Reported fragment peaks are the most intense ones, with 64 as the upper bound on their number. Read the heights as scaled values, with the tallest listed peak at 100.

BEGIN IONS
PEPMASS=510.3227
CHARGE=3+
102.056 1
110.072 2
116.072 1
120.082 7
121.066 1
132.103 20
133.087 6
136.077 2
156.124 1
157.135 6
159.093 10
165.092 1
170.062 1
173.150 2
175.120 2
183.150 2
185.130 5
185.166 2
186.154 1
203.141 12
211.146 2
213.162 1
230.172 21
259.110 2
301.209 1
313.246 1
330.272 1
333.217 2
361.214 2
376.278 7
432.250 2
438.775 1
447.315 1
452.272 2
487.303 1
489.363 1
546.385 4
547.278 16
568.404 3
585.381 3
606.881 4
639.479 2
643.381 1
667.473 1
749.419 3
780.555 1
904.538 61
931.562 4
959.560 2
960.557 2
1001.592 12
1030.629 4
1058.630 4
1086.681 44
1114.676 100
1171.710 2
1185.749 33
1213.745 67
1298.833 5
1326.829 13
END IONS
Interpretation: (tmt)-MADK(tmt)PLVLAL [0.99]
Error: -0.1 ppm
Explained intensity: 81%
From protein: Malic enzyme (NAD-binding) (maeA, Q0K6Z3)
Measured neutral mass: 1527.946 Da
Stretches of unproven order: none
Annotated peaks: 1114.676 b6; 1213.745 b7; 904.538 b4; 1086.681 a6; 1185.749 a7; 230.172 whole tag; 132.103 y1; 547.278 b3; 1326.829 b8; 203.141 y2; 1001.592 b5; 1298.833 a8; 185.130 y2-H2O; 568.404 internal K(tmt)PL; 361.214 b1; 183.150 internal PL-CO; 211.146 internal PL; 333.217 a1; 432.250 b2; 185.166 internal LV-CO; 213.162 internal LV; 667.473 internal K(tmt)PLV

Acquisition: The sample was obtained from Cupriavidus necator H16. Sample conditions: strain: H16; material: cells. Digest: trypsin. These spectra were measured on Q Exactive. Where isotope peaks gave a fragment's charge, it was converted to its singly charged m/z.